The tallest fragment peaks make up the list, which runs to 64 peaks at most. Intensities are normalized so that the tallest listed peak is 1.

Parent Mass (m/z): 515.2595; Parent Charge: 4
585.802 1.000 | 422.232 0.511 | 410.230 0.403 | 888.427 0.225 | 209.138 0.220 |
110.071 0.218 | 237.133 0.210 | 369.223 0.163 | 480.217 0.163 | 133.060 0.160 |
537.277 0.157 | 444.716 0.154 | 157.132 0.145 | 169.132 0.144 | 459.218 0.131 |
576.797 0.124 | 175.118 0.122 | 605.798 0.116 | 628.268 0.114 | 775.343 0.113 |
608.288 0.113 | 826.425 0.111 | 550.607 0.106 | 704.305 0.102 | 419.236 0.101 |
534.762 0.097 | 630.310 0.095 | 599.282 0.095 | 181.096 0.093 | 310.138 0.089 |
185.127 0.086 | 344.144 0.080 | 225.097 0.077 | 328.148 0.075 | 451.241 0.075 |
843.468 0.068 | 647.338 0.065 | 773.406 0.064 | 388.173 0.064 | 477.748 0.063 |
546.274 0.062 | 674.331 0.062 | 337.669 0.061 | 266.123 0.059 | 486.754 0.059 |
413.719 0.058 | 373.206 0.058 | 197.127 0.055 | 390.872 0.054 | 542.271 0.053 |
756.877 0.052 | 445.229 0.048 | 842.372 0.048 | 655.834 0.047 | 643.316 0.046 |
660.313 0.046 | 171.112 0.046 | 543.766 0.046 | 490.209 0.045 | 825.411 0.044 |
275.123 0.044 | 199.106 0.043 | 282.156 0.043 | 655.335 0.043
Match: IASHHQVDPTEPVGGARMR - 0.99
Calculated mass: 2057.0225 Da
Mass error: -6.6 ppm
Bonds covered: 11 of 18
From protein: Retrotransposon-derived protein PEG10 (PEG10, Q86TG7)
Species: Homo sapiens
Observed mass: 2057.009 Da
Order taken from the database: I1-A2, S3-H4, P12-V13, G14-M18
Peak labels:
y(1) 175.118
y(6) 647.338
y(8)^2 422.232
y(9)^2 486.754
y(10)^2 537.277
y(11)^2 585.802
y(11)^3 390.872
y(12)^2 643.316
y(14)^2 756.877
y(15)^2 825.411
y(15)^3 550.607
b(2) 185.127
b(5) 546.274
b(6) 674.331
b(6)^2 337.669
b(7) 773.406
b(8) 888.427
b(8)^2 444.716
b(10)^2 543.766
b(11)^2 608.288
y(3)-NH3 445.229
y(6)-NH3 630.310
y(8)-NH3 826.425
y(8)-NH3^2 413.719
y(9)-H2O^2 477.748
y(11)-H2O^2 576.797
b(10)-H2O^2 534.762
b(11)-H2O^2 599.282
a(2) 157.132
int(PV-CO) 169.132
int(PT-CO) 171.112
int(PT-H2O) 181.096
int(PV) 197.127
int(PT) 199.106
int(SH) 225.097
int(HQ) 266.123
int(HH) 275.123
int(PTE-H2O) 310.138
int(PTE) 328.148
int(HQVD) 480.217
int(SHHQ) 490.209
immonium H 110.071

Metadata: The sample was taken from Homo sapiens. The technique used to fragment the peptides was HCD.